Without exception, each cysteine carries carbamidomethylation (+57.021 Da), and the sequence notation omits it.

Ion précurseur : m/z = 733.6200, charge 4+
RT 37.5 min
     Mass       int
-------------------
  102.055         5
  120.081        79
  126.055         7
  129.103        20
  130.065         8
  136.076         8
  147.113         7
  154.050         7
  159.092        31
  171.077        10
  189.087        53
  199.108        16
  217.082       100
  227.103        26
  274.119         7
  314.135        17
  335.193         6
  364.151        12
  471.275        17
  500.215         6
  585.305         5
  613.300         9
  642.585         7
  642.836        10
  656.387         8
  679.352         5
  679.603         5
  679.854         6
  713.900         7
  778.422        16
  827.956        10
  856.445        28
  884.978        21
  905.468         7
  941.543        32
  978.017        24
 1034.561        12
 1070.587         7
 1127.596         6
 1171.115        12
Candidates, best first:
- SEFPESWLWNVEDLKEPPKNGISTK via the M+1 peak (0.90)
Molecular formula: C134H200N32O42 | Calculated monoisotopic mass: 2929.4498 Da | Intensity explained: 89% | Residues whose order the peaks leave open: S1-E2, P4-E5, L14-K15, P17-I22, S23-T24
Marked peaks:
mz,ion
102.06,imm(E)
120.08,imm(F)
129.10,y1-H2O
147.11,y1
189.09,a2
199.11,PE-CO internal
217.08,b2
227.10,PE internal
274.12,SW internal
314.14,PES internal
335.19,y3
364.15,b3
471.28,y9++
500.22,PESW internal
613.30,PESWL internal
642.59,y22++++
642.84,y22++++ 13C
656.39,y12++
679.35,y23++++
679.60,y23++++ 13C
679.85,y23++++ 13C2
713.90,y13++
778.42,y14++
827.96,y15++
856.45,y22+++
884.98,y16++
905.47,y23+++
941.54,y9
978.02,y17++
1034.56,y18++
1070.59,y10
1127.60,y19++
1171.12,y20++

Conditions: The sample analysed here came from Homo sapiens. Conditions of this sample: material: blood plasma; clinical group: obesity; extract: undepleted plasma digest. Digested with trypsin. Spectra were acquired by HCD fragmentation.